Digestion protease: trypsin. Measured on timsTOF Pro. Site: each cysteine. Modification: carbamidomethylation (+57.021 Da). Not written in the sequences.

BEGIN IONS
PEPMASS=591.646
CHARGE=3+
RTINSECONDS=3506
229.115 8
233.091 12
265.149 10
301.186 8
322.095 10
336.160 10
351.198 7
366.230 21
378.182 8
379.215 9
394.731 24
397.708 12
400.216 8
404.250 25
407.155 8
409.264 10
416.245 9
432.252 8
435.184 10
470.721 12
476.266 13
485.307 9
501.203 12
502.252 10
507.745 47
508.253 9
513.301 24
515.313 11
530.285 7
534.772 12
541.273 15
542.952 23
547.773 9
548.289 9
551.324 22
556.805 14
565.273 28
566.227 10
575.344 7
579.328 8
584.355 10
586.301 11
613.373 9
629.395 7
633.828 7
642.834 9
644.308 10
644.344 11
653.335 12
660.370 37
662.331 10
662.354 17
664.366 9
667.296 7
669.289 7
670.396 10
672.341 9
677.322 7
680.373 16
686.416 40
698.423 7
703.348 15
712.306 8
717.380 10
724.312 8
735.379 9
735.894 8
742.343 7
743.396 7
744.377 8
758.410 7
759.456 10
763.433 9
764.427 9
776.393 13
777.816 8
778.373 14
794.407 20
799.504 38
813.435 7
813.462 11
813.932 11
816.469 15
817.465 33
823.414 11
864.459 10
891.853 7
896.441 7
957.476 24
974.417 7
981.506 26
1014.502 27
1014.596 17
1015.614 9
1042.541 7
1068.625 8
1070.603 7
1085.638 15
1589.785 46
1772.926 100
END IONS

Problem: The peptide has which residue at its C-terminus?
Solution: K, lysine.

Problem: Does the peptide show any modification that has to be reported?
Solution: Modifications to report: none.

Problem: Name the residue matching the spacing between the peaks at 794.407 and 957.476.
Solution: Difference 163.069, in line with tyrosine (Y) (residue mass 163.063).

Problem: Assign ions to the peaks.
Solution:
397.708  y6^2+
400.216  b8-17^2+
404.250  y3
407.155  internal-YDQ
432.252  b4
470.721  y7-17^2+
507.745  y8^2+
547.773  b10^2+
551.324  y4
660.370  b6
662.331  y11-18^2+
662.354  y5-17
735.379  y12^2+
776.393  y6-18
794.407  y6
813.435  y14^2+
813.932  y14^2+ isotope
816.469  b8
957.476  y7
1014.502  y8
1772.926  p

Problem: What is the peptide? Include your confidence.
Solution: FGVKLDVGYDQFKEK
Estimated confidence: almost certain

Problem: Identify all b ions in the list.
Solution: b4, b6, b8 and b10.

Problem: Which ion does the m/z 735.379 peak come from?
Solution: You are looking at y12^2+ at m/z 735.379, which corresponds to the last 12 residues (KLDVGYDQFKEK), charge 2+.

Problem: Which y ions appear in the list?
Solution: y3, y4, y6, y7, y8, y12 and y14.

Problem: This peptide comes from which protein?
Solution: OmpA-OmpF porin, OOP family (SAMN05444388_104169, A0A1M6V170), residues 80 to 94 (other genes whose proteins hold it: 1).